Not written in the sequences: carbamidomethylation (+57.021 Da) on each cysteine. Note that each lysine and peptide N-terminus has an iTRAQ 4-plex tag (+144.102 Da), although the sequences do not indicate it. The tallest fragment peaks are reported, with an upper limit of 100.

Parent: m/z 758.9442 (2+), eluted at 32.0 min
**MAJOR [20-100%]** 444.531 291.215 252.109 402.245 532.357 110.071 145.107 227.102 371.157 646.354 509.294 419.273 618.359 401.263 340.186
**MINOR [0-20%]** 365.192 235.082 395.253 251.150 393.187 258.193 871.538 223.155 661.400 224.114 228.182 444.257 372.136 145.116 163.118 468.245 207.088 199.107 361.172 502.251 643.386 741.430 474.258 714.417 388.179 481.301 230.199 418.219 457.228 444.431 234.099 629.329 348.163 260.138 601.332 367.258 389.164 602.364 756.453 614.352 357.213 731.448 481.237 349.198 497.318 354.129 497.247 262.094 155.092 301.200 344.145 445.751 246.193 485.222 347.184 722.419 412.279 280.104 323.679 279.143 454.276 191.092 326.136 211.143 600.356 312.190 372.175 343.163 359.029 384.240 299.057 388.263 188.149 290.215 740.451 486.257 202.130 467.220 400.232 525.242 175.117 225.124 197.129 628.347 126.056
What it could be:
#1 IHNHLPEIQK, almost certain
Mods: only the fixed ones | Calculated monoisotopic mass: 1515.8765 Da | Mass error: -1.8 ppm | Explained intensity: 45% | Bond coverage: 8 of 9 | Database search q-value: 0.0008 | Source protein: Mitochondrial inner membrane protein OXA1L (OXA1L, Q15070) | Residues: 169-178 | Order taken from the database: L5-P6
Interpreted peaks:
imm. H	110.071
a1	230.199
b1	258.193
y1	291.215
internal LPE	340.186
internal NHL	365.192
a2	367.258
b2	395.253
y2-H2O	401.263
y2-NH3	402.245
y2	419.273
internal PEIQ	468.245
a3	481.301
internal HNHL	502.251
b3	509.294
y3	532.357
a4	618.359
b4-H2O	628.347
b4-NH3	629.329
y4-H2O	643.386
b4	646.354
y4	661.400
b5-H2O	741.430
y6	871.538

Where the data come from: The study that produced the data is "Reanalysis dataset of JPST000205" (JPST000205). The specimen is from Homo sapiens. Sample conditions: strain: HCT116; material: cells; health: colorectal cancer; itraq mix: metastatic clone (116, 117) vs non-metastatic parent clone (114, 115). Digestion enzyme: trypsin. Acquisition was done on LTQ Orbitrap Velos.